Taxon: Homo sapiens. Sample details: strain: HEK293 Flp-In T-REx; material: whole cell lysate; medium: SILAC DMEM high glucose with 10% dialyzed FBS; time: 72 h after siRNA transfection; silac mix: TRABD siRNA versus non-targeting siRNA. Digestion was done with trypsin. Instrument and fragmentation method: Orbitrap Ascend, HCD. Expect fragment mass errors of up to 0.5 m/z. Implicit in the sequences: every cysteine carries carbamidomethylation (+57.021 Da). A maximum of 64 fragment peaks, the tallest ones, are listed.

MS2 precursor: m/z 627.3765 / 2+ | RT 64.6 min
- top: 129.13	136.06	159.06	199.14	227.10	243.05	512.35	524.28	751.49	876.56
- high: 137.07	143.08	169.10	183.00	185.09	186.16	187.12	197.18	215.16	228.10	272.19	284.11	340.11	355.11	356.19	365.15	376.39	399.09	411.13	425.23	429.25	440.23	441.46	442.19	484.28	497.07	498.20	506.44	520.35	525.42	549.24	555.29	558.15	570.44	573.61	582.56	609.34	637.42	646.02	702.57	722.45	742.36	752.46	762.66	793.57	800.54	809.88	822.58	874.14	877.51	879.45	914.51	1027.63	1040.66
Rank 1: ILLNYLPLER(+10.01) 99%
Modified residues: a heavy SILAC label on R10
Elemental formula: C53[13C]6H98N10[15N]4O15
Intensity explained: 22%
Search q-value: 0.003
Source protein: TBC1 domain family member 13 (TBC1D13, Q9NVG8)
Residues the ladder does not order: P7-E9
Fragment annotation: 136.06: immonium Y; 185.09: y_1; 199.14: a_2; 227.10: b_2; 340.11: b_3; 524.28: y_4; 525.42: y_4 isotope; 637.42: y_5; 800.54: y_6; 914.51: y_7; 1027.63: y_8